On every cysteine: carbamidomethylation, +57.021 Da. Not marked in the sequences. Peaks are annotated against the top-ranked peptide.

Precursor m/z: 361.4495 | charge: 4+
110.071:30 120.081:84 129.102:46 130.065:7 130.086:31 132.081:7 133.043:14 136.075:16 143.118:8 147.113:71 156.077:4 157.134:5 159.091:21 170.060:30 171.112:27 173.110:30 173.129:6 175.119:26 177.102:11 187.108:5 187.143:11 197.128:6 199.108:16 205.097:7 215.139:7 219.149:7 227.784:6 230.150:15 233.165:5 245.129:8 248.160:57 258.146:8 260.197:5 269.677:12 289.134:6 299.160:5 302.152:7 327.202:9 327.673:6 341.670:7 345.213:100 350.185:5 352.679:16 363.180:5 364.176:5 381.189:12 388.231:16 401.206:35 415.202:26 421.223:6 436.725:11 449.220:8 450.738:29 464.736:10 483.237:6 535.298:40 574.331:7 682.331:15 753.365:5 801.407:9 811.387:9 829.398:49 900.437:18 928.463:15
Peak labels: [(147.11, "y_1"), (248.16, "y_2"), (345.21, "y_3"), (173.11, "y_3²⁺"), (381.19, "b_3"), (682.33, "b_6"), (341.67, "b_6²⁺"), (829.40, "b_7"), (415.20, "b_7²⁺"), (928.46, "b_8"), (464.74, "b_8²⁺"), (129.10, "y_1-H2O"), (130.09, "y_1-NH3"), (230.15, "y_2-H2O"), (327.20, "y_3-H2O"), (363.18, "b_3-H2O"), (811.39, "b_7-H2O"), (801.41, "a_7"), (143.12, "internal VA-CO"), (171.11, "internal VA"), (177.10, "internal FG-CO"), (197.13, "internal VP"), (199.11, "internal PT"), (205.10, "internal FG"), (245.13, "internal PF"), (302.15, "internal PFG"), (449.22, "internal PFGF"), (110.07, "immonium H"), (120.08, "immonium F")]
Assignment: KDHPFGFVAVPTK (prob. 99%)
PTMs: none | Formula: C69H103N17O17 | Theoretical neutral mass: 1441.7718 Da | Error: -2.0 ppm | Matched intensity: 64% | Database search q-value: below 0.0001 | Protein: SUMO-conjugating enzyme UBC9 (Ube2i, P63280) | Species: Mus musculus | Measured neutral mass: 1441.769 Da

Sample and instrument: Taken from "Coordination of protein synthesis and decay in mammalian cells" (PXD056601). Material from Mus musculus was analysed. Protease used: trypsin. How were the spectra acquired? On Orbitrap Exploris 480, using HCD.